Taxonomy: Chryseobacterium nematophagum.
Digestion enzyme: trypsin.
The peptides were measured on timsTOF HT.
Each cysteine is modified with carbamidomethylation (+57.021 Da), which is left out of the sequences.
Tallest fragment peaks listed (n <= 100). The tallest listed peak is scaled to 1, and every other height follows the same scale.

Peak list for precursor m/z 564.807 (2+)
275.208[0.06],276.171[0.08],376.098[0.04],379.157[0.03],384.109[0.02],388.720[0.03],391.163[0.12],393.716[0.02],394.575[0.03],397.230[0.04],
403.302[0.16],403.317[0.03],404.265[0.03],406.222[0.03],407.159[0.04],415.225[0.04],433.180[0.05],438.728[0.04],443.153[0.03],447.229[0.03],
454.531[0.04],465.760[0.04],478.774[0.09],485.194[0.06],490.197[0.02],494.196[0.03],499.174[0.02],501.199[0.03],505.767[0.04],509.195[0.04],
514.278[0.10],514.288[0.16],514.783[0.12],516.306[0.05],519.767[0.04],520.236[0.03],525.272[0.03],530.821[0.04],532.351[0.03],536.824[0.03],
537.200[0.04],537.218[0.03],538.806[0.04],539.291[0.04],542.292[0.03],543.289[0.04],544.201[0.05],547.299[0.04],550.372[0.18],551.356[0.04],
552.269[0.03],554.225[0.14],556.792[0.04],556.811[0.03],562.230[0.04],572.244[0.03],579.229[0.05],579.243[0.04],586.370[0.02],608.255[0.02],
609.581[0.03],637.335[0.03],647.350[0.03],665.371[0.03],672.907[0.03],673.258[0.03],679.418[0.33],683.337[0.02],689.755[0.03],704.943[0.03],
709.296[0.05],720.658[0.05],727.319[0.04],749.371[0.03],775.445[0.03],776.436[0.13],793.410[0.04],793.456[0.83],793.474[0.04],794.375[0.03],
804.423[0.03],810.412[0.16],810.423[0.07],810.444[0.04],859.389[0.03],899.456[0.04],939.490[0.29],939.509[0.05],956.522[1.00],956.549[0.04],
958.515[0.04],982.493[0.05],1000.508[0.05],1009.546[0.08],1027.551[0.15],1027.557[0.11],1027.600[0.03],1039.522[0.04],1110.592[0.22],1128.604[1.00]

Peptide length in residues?
The peptide has 9 residues.

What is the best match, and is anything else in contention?
1) TAYNEFKKK: 0.99

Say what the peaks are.
precursor 1128.604; y7 956.522; y6 793.456; y5 679.418; y7-NH3 939.490; y4 550.372; y3 403.302; internal YNEF 554.225; y6-NH3 776.436; internal NEF 391.163; y8++ M+1 514.783; y8 1027.557; y8++ 514.278; internal FK 276.171; y8-H2O 1009.546; y2 275.208; b8 982.493; internal YNE 407.159; y8-NH3++ 505.767; y6++ 397.230; b5 579.243; internal FKK 404.265; y6-H2O 775.445; y6-NH3++ 388.720

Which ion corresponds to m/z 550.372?
m/z: 550.372 | Ion: y4 | Description: the last 4 residues (FKKK), charge 1+

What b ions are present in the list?
b5 and b8.

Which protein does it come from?
Uncharacterized protein (D1631_11500, A0A3M7THE0), residues 187 to 195; number of other genes with the same peptide: 1.

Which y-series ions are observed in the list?
y2, y3, y4, y5, y6, y7 and y8.